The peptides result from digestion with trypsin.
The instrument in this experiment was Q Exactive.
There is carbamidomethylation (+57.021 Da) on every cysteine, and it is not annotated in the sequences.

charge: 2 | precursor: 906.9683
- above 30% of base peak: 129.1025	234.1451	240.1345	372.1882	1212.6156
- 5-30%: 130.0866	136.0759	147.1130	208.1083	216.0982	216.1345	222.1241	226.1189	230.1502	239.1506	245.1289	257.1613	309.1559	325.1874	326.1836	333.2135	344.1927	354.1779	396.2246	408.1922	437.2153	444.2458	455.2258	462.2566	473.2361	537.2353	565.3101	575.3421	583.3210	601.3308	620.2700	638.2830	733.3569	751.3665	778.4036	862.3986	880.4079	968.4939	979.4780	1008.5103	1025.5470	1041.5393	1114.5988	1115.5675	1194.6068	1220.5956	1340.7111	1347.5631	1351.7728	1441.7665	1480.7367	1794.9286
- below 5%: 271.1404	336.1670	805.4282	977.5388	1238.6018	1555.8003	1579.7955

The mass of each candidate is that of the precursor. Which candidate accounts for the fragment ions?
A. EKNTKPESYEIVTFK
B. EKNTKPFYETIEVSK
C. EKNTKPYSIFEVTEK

Answer: B

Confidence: 0.99
Peak annotations: [(1212.6156, "y10+"), (129.1025, "y1-H2O+"), (234.1451, "y2+"), (240.1345, "b2-H2O+"), (372.1882, "b3+"), (462.2566, "y4+"), (601.3308, "b5+"), (537.2353, "internal-PFYE"), (333.2135, "y3+"), (455.2258, "b4-H2O+"), (583.3210, "b5-H2O+"), (638.2830, "internal-PFYET"), (147.1130, "y1+"), (473.2361, "b4+"), (354.1779, "b3-H2O+"), (245.1289, "internal-PF"), (230.1502, "a2+"), (408.1922, "internal-PFY"), (216.0982, "internal-NT"), (1340.7111, "y11+"), (751.3665, "internal-PFYETI"), (130.0866, "y1-NH3+"), (1480.7367, "b12+"), (216.1345, "y2-H2O+"), (1220.5956, "b10-H2O+"), (1194.6068, "y10-H2O+"), (444.2458, "y4-H2O+"), (968.4939, "y8+"), (575.3421, "y5+"), (136.0759, "imm(Y)"), (1441.7665, "y12+"), (344.1927, "a3+"), (1008.5103, "b8+"), (1115.5675, "y9+"), (778.4036, "y13++"), (1579.7955, "b13+"), (805.4282, "y7+"), (1238.6018, "b10+"), (1555.8003, "y13+")]